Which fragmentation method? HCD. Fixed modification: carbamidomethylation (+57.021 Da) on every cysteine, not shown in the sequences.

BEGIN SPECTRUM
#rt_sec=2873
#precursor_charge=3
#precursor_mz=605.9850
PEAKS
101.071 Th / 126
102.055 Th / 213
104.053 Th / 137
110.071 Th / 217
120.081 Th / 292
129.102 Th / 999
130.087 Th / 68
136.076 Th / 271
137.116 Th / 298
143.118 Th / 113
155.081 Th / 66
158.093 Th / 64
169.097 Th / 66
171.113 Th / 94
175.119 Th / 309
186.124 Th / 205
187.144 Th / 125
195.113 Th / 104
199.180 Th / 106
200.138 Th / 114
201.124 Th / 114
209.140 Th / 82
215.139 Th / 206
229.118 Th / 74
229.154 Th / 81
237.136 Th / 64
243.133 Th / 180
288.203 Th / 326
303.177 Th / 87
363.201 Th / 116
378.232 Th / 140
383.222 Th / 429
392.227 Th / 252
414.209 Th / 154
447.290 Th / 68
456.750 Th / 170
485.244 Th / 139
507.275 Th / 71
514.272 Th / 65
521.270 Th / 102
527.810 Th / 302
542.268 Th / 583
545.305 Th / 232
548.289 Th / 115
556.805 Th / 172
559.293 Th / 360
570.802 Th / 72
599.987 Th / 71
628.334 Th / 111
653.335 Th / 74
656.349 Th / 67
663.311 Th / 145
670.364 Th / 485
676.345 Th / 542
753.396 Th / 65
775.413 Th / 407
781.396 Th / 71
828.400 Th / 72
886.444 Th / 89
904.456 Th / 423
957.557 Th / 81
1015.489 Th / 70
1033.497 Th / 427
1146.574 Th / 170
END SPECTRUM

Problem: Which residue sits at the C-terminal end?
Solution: R = arginine.

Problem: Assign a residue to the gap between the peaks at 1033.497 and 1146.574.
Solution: The gap equals 113.077 and corresponds to leucine or isoleucine (L/I), which has a residue mass of 113.084.

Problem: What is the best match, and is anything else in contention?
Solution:
- RAGEAGKLEEVMQELR: 0.99

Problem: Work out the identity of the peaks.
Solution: 542.268 -> b6, 676.345 -> y5, 670.364 -> b7, 383.222 -> b8-18^2+, 1033.497 -> y8, 904.456 -> y7, 775.413 -> y6, 288.203 -> y2, 175.119 -> y1, 392.227 -> b8^2+, 545.305 -> y4, 102.055 -> immonium E, 215.139 -> internal LE-28, 186.124 -> internal GK, 243.133 -> internal LE, 1146.574 -> y9, 456.750 -> b9^2+, 414.209 -> b4, 485.244 -> b5, 104.053 -> immonium M, 101.071 -> immonium Q, 201.124 -> internal EV-28, 521.270 -> b10^2+, 886.444 -> y7-18, 653.335 -> b7-17, 229.118 -> internal EV, 570.802 -> b11^2+, 1015.489 -> y8-18, 514.272 -> a6, 158.093 -> y1-17

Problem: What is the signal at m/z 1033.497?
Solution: The peak at m/z 1033.497 is assigned to y8, which represents the last 8 residues (EEVMQELR), charge 1+.

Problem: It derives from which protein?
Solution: Coronin-1B (CORO1B, Q9BR76), residues 446 to 461.

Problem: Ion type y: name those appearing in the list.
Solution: y1, y2, y4, y5, y6, y7, y8 and y9.